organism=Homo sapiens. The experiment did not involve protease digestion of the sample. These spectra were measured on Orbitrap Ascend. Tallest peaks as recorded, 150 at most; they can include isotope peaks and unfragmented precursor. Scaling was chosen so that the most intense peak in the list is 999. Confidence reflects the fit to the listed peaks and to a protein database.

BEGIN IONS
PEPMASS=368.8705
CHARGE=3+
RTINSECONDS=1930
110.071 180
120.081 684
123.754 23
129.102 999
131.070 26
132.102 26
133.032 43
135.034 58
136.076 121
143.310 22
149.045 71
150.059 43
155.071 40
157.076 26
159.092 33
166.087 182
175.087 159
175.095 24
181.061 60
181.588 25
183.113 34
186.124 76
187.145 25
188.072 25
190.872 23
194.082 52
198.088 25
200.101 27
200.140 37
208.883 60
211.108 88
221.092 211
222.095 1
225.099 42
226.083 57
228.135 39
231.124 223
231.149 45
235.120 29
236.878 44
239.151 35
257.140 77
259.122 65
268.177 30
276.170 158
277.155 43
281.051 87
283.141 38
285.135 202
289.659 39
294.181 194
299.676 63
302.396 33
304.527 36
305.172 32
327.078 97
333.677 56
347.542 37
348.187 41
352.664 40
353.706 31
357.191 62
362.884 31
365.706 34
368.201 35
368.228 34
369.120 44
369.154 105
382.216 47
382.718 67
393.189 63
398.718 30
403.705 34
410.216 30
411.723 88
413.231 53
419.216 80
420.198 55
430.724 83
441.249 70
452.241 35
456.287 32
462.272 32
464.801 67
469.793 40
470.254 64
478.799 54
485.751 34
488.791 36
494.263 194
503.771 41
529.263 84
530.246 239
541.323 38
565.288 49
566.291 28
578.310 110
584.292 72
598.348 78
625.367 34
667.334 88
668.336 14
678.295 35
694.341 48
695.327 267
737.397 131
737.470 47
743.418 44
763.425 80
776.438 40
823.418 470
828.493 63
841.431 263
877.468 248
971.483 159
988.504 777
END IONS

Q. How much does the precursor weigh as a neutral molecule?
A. Multiplying (m/z − 1.00728) by 3 gives a neutral mass of 1103.590 Da.

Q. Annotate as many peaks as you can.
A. 110.071 [imm H]; 120.081 [imm F]; 166.087 [y(1)]; 200.140 [a(2)]; 211.108 [b(2)-17]; 228.135 [b(2)]; 276.170 [y(2)-18]; 277.155 [y(2)-17]; 289.659 [y(4)^2]; 294.181 [y(2)]; 353.706 [y(5)^2]; 382.216 [y(6)^2]; 413.231 [internal KHF]; 430.724 [y(7)-17^2]; 441.249 [y(3)]; 470.254 [internal GKHF]; 541.323 [internal KHFK]; 578.310 [y(4)]; 763.425 [y(6)]; 877.468 [y(7)]; 988.504 [y(8)-17]

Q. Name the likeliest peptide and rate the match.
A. VQNGKHFKF
Conf.: near certain
Also possible: none found